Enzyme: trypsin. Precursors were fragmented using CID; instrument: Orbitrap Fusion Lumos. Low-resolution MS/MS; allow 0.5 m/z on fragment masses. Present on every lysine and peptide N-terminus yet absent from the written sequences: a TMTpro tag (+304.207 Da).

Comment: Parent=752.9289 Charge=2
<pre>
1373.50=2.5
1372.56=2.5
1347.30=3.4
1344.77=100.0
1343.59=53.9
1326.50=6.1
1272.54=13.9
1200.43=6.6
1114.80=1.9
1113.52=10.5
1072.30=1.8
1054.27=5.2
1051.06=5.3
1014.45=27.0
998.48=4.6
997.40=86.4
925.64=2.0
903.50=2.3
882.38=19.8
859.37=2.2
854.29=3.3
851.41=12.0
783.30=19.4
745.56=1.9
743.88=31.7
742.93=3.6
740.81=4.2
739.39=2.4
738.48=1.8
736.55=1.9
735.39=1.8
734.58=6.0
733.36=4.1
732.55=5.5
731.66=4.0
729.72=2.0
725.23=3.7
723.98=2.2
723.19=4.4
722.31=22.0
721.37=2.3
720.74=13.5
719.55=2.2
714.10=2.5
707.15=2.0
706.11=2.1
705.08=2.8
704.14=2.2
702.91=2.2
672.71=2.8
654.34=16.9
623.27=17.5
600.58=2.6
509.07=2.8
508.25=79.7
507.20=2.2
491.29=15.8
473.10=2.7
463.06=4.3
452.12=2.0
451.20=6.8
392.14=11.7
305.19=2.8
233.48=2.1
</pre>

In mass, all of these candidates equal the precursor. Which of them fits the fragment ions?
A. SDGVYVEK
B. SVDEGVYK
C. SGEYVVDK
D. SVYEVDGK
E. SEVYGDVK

The answer is D. Ion matches (b and y): 7 for A, 8 for B, 4 for C, 14 for D and 6 for E.

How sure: 0.99
What each peak is:
ion	m/z
b6	997.40
y2	508.25
precursor-H2O 2+	743.88
y6	1014.45
y4	722.31
b5	882.38
b4	783.30
y3	623.27
b3	654.34
b2	491.29
y5	851.41
b1	392.14
y7	1113.52
y1	451.20
b6 iso1	998.48
y4 iso1	723.19
y2 iso1	509.07
y1 iso1	452.12